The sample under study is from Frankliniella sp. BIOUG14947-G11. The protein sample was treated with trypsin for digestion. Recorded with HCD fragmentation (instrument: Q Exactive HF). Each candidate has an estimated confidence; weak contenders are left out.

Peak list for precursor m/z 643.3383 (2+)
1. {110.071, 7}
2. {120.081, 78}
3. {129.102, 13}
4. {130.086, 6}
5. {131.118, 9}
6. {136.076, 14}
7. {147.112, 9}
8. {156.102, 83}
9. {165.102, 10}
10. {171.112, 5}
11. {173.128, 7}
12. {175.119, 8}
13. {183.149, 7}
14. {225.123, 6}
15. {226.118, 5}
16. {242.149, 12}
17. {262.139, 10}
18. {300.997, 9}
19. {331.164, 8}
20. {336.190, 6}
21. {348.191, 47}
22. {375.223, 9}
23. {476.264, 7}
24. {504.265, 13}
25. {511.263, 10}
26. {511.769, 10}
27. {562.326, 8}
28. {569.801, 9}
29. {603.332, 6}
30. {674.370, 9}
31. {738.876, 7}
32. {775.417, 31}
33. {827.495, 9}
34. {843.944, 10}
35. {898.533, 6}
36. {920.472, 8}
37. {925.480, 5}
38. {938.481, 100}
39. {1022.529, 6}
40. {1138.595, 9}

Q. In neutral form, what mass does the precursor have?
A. Result 1284.662 Da; calc: (m/z − 1.00728) × 2.

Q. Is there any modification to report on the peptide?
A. Yes. Modification list: lactylation on K2.

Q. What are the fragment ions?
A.
938.481: y8
120.081: imm F
348.191: b2
775.417: y7
136.076: imm Y
129.102: y1-18
504.265: y4
262.139: y2
674.370: y6
569.801: y9^2
375.223: y3
147.112: y1
1138.595: y9
331.164: b2-17
920.472: y8-18
130.086: y1-17
603.332: y5
171.112: internal-AV

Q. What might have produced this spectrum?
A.
- FK(+72.02)YTAVELDK (90%)

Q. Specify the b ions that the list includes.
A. b2.